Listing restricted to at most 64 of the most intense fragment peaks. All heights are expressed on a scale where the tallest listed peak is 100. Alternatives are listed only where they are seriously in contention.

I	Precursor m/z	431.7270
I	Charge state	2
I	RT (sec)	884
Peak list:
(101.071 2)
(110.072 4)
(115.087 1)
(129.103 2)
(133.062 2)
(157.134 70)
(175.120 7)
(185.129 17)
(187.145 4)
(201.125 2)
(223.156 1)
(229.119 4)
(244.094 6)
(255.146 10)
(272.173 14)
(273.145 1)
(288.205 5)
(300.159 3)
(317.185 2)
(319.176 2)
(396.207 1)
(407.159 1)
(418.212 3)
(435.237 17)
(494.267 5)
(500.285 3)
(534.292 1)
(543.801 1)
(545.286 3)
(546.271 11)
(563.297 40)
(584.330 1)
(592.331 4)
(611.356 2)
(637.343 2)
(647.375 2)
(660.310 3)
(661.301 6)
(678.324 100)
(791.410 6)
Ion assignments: y1 +R = 175.120, y2 +P = 272.173, y3 +Y = 435.237, y4 +Q = 563.297, y5 +D = 678.324, y6 +L = 791.410, y6(2+) = 396.207, b2 +AL = 185.129, b3 +D = 300.159, y2-NH3 = 255.146, y3-NH3 = 418.212, y4-H2O = 545.286, y4-NH3 = 546.271, y5-H2O = 660.310, y5-NH3 = 661.301, a2 = 157.134, int(LD-CO) = 201.125, int(LD) = 229.119, int(DQ) = 244.094, int(DQY) = 407.159, immonium Q = 101.071
Proposed sequence: ALDQYPR (0.99)
Modifications: none
Molecular formula: C38H59N11O12
Precursor mass error: +5.8 ppm
Matched intensity: 88%
Cleavages seen: 6 of 6
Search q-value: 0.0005
From protein: HD family phosphohydrolase (C3Y92_00340, A0A4P6HF39)
Neutral mass: 861.439 Da

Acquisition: The sample: material: cells; genotype: wild type; treatment: electron donor: methanol; dose: 20 mM; medium: sulfate basal medium with cobalt and vitamin B12; time: mid-exponential phase. Digestion was done with trypsin. Mass spectrometer Orbitrap Exploris 480, fragmentation HCD.